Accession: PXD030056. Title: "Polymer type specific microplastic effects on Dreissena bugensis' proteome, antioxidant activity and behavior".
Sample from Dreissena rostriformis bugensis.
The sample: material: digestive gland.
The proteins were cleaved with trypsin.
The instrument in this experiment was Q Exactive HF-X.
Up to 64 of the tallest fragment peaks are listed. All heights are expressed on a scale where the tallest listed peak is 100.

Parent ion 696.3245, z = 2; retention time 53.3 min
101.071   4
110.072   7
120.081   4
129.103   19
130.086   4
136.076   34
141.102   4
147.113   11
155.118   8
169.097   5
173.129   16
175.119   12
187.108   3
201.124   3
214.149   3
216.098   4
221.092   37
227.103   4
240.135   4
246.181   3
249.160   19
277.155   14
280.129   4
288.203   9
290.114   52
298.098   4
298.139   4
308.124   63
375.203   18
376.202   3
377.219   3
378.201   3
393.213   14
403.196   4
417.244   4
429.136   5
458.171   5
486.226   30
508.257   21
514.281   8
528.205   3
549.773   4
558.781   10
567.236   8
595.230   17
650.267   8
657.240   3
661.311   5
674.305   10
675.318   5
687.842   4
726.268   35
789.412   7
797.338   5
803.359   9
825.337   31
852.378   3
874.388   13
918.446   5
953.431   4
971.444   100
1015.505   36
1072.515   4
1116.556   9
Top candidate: YGSIPAQ(+0.98)C(+57.02)HMVK
Match probability: 0.99
Mods: deamidation on Q7 and carbamidomethylation on C8
Mass error: -2.1 ppm
Explained intensity: 63%
Bonds covered: 10 of 11
From protein: Uncharacterized protein (DPMN_171461, A0A9D4IFL1)
Residues the ladder does not order: Y1-G2
Peak assignments:
* 110.072 = immonium H
* 129.103 = y1-18
* 130.086 = y1-17
* 136.076 = immonium Y
* 141.102 = internal PA-28
* 147.113 = y1
* 169.097 = internal PA
* 173.129 = internal SI-28
* 201.124 = internal SI
* 221.092 = b2
* 246.181 = y2
* 280.129 = a3
* 290.114 = b3-18
* 298.098 = internal C(+57.02)H
* 298.139 = internal PAQ(+0.98)
* 308.124 = b3
* 377.219 = y3
* 403.196 = b4-18
* 429.136 = internal C(+57.02)HM
* 458.171 = internal PAQ(+0.98)C(+57.02)
* 486.226 = y8^2+
* 514.281 = y4
* 528.205 = internal C(+57.02)HMV
* 595.230 = internal PAQ(+0.98)C(+57.02)H
* 674.305 = y5
* 726.268 = internal PAQ(+0.98)C(+57.02)HM
* 803.359 = y6
* 874.388 = y7
* 971.444 = y8